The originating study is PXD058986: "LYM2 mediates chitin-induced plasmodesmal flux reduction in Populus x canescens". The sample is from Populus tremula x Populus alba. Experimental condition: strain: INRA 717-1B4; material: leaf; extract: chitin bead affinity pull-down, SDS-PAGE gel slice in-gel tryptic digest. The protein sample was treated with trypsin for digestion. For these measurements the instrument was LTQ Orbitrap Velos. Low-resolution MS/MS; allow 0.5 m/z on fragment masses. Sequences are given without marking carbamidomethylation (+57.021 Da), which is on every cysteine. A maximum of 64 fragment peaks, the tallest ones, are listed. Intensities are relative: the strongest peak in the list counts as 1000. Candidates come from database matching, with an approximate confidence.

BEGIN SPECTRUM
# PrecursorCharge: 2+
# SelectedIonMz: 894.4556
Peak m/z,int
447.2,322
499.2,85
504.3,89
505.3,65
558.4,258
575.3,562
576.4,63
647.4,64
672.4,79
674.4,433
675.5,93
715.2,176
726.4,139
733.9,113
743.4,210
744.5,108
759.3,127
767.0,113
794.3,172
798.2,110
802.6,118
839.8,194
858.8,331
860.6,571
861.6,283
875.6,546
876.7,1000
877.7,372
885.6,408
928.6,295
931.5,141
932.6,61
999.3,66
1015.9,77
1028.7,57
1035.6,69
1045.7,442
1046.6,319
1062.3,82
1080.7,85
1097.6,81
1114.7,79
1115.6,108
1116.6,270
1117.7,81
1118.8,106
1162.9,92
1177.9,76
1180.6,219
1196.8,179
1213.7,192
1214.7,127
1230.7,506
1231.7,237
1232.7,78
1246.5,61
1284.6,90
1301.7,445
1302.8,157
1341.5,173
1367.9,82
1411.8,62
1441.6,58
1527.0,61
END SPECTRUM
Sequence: IASSQANANAWVQSNVK (secure, 99%)
Elemental formula: C76H122N24O26 | Theoretical neutral mass: 1786.8962 Da | Error: +0.2 ppm | Intensity explained: 59% | Backbone bonds with an ion: 11 of 16 | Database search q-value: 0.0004
Assignments: y4 (447.2), b6 (558.4), y5 (575.3), y5 iso1 (576.4), b7 (672.4), y6 (674.4), y6 iso1 (675.5), b8-NH3 (726.4), b8 (743.4), b8 iso1 (744.5), y14++ (759.3), y15++ (802.6), y7 (860.6), y7 iso1 (861.6), precursor-H2O++ (885.6), b10 (928.6), y8 (931.5), y8 iso1 (932.6), y9-NH3 (1028.7), y9 (1045.7), y9 iso1 (1046.6), b11-NH3 (1097.6), b11 (1114.7), y10 (1116.6), y10 iso1 (1117.7), b12 (1213.7), b12 iso1 (1214.7), y11 (1230.7), y11 iso1 (1231.7), y12 (1301.7), y12 iso1 (1302.8), b13 (1341.5)